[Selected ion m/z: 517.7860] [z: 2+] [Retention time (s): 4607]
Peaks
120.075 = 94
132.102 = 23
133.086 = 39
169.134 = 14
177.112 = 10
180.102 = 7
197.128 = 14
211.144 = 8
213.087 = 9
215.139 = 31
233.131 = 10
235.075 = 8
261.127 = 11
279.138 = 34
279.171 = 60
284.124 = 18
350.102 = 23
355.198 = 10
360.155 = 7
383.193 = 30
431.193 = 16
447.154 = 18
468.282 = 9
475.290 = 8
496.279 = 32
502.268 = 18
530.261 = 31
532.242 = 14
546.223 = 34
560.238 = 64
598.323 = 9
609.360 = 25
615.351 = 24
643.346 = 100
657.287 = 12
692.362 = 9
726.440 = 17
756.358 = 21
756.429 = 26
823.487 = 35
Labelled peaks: y1 +L 132.102 | y2 +M(+15.99) 279.138 | b3 +FPD 360.155 | b4 +A 431.193 | b5 +V 530.261 | b6 +L 643.346 | b7 +I 756.429 | y2-CH4SO 215.139 | y2-H2O 261.127 | y7-CH4SO 726.440 | y8-CH4SO 823.487 | a5 502.268 | a6 615.351 | int. PDA 284.124 | int. PDAV 383.193 | int. PDAVL 496.279 | int. PDAVLI 609.360
Top candidate: FPDAVLIM(+15.99)L - 99%
Monoisotopic mass: 1033.5518 Da | Protein match: ER membrane protein complex subunit 9 (EMC9, Q9Y3B6) | Protein positions: 108-116 | Species: Homo sapiens | Measured neutral mass: 1033.557 Da
Looks chimeric with: SM(+15.99)DPLPVFL, charge 2, m/z 517.77; its peaks: b2 235.075 | y2 279.171 | b3 350.102 | b4 447.154 | y4 475.290 | b5 560.238 | b6 657.287 | b7 756.358

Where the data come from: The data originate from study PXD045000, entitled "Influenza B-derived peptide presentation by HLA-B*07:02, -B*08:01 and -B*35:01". In terms of species, the sample is from Homo sapiens. Sample conditions: strain: C1R.B*35:01; material: B-lymphoblastoid cells; genotype: transfected with HLA-B*35:01; treatment: uninfected; extract: HLA class I peptides immunopurified with W6/32 antibody; fraction: pool 8. Digestion: none; peptides measured without protease treatment. Instrument used: Q Exactive.